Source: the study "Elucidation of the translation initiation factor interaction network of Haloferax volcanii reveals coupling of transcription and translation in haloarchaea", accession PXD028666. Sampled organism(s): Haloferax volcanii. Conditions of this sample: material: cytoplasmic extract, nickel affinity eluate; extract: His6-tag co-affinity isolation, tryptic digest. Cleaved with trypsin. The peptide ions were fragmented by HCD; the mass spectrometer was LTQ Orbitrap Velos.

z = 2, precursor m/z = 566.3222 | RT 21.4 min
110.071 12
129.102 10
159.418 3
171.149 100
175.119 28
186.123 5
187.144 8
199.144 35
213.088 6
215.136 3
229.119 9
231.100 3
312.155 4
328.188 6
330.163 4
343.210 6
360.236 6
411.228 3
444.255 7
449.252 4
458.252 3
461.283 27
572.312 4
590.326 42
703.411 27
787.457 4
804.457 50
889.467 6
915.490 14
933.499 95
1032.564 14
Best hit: unassigned
Neutral mass: 1130.630 Da